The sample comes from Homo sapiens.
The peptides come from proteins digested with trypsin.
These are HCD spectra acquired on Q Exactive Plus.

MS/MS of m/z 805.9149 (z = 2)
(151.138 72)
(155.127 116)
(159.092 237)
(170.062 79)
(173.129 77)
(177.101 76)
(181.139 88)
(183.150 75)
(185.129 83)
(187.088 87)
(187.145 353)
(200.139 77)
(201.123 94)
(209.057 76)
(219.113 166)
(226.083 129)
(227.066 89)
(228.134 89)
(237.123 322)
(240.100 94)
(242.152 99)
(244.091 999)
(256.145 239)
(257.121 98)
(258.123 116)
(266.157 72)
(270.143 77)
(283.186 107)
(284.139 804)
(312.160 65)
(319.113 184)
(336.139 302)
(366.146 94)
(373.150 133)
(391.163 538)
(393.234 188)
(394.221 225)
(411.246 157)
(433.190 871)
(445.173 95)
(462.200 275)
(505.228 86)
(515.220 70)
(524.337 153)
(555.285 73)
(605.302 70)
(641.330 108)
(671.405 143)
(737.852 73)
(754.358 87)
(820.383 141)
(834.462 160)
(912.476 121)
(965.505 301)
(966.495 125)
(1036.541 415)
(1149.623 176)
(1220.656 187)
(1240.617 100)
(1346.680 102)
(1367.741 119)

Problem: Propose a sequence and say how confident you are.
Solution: DQFALAMYFIQQK(+8.01) (confidence 0.99)

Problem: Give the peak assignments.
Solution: y1 at 155.127; int AL at 185.129; int FA at 219.113; b2-H2O at 226.083; b2-NH3 at 227.066; int IQ at 242.152; b2 at 244.091; y2-NH3 at 266.157; y2 at 283.186; int AMY at 366.146; b3-H2O at 373.150; b3 at 391.163; y3-H2O at 393.234; y3-NH3 at 394.221; y3 at 411.246; b4-NH3 at 445.173; b4 at 462.200; y4 at 524.337; y5 at 671.405; y6 at 834.462; y7 at 965.505; y8 at 1036.541; y9 at 1149.623; y10 at 1220.656; y11 at 1367.741

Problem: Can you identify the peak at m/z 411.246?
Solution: The m/z 411.246 peak is y3, meaning the last 3 residues (QQK), charge 1+.

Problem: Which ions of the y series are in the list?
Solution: y1, y2, y3, y4, y5, y6, y7, y8, y9, y10 and y11.